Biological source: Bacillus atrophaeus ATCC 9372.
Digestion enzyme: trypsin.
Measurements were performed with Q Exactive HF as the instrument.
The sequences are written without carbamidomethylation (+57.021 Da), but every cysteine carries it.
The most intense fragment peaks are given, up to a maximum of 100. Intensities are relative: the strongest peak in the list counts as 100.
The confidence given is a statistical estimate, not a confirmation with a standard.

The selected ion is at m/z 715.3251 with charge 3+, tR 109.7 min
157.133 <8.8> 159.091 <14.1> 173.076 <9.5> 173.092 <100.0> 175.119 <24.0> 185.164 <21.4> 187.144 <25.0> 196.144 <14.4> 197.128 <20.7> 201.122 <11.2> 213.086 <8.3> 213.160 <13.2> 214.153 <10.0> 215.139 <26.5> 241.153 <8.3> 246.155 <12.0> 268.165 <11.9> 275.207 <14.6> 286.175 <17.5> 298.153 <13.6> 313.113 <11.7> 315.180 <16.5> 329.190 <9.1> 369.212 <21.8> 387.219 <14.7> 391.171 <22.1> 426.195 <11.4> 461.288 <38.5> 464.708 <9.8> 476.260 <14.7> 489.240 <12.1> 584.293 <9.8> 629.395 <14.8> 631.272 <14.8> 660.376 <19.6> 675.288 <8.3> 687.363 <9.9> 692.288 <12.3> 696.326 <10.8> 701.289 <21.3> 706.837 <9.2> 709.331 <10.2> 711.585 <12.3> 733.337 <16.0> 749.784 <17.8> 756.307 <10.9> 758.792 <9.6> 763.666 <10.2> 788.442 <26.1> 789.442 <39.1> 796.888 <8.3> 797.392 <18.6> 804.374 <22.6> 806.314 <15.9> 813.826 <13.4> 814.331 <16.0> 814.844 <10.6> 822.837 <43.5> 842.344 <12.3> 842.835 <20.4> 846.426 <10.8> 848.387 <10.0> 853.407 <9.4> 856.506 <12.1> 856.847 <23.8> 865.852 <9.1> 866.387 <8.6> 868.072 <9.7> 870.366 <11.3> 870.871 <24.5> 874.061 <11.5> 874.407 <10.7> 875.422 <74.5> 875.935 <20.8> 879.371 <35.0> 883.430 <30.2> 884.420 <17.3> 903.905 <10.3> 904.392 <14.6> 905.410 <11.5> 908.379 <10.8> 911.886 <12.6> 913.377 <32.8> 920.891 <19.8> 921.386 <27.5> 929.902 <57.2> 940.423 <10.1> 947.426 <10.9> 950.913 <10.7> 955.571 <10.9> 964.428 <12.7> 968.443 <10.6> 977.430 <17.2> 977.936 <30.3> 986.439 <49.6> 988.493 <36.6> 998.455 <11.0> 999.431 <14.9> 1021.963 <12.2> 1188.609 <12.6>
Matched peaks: [(173.092, "b_2"), (929.902, "y_16^2"), (986.439, "y_17^2"), (822.837, "y_14^2"), (461.288, "y_3"), (879.371, "y_15^2"), (977.936, "y_17-NH3^2"), (883.430, "y_7"), (921.386, "y_16-NH3^2"), (870.871, "y_15-NH3^2"), (369.212, "b_4-H2O"), (920.891, "y_16-H2O^2"), (286.175, "b_3"), (977.430, "y_17-H2O^2"), (814.331, "y_14-NH3^2"), (999.431, "b_10"), (387.219, "b_4"), (275.207, "y_2"), (159.091, "Imm-W"), (813.826, "y_14-H2O^2"), (1021.963, "y_18^2"), (268.165, "b_3-H2O"), (870.366, "y_15-H2O^2"), (998.455, "y_8"), (709.331, "precursor-H2O^3"), (758.792, "y_12^2")]
Candidate peptides:
#1 TALTIGADFAFDSYGDWKK + a calcium ion in place of two protons (+37.947 Da) (site open) | 90%
Measured neutral mass: 2142.953 Da